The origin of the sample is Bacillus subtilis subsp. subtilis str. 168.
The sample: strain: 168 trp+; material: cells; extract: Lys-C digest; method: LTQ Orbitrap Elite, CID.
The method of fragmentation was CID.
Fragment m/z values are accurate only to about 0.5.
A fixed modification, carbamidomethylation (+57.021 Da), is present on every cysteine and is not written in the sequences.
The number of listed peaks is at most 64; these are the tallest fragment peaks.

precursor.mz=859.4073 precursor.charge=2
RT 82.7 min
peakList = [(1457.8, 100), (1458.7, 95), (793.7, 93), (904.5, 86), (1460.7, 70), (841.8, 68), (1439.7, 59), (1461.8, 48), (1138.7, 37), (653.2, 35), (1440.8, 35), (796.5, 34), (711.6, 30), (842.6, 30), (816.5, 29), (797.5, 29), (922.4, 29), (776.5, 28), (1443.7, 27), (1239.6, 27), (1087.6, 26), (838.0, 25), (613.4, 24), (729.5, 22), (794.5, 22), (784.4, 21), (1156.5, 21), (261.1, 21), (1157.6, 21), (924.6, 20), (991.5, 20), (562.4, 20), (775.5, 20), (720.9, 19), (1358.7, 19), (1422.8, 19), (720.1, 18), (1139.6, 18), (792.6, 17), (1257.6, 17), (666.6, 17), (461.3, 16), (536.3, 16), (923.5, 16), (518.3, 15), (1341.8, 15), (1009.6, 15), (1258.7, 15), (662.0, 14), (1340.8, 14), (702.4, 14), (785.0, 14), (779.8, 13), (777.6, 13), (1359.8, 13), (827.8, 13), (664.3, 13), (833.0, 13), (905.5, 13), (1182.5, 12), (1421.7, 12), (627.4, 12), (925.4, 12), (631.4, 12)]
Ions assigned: 261.1 [y2], 461.3 [y4], 562.4 [y5], 613.4 [b5-H2O], 631.4 [b5], 729.5 [b12 2+], 776.5 [b6-H2O], 777.6 [b6-H2O isotope], 793.7 [b13 2+], 794.5 [b6], 796.5 [y7], 904.5 [b7-H2O], 922.4 [b7], 923.5 [b7 isotope], 924.6 [y8], 925.4 [y8 isotope], 991.5 [b8-H2O], 1009.6 [b8], 1087.6 [y9], 1138.7 [b9-H2O], 1139.6 [b9-H2O isotope], 1156.5 [b9], 1239.6 [b10-H2O], 1257.6 [b10], 1258.7 [b10 isotope], 1340.8 [b11-H2O], 1358.7 [b11], 1359.8 [b11 isotope], 1439.7 [b12-H2O], 1440.8 [b12-H2O isotope], 1443.7 [y12-NH3], 1457.8 [b12], 1458.7 [b12 isotope], 1460.7 [y12], 1461.8 [y12 isotope]
Candidate: EKPEFYQSFTTVQN
Confidence: 99%
Other candidates: nothing close
PTMs: none
Chemical formula: C78H112N18O26
Matched intensity: 66%
Bond coverage: 10 of 13
From protein: Inositol 2-dehydrogenase/D-chiro-inositol 3-dehydrogenase (iolG, P26935)
Residues: 331-344
Residues the ladder does not order: E1-K2, P3-F5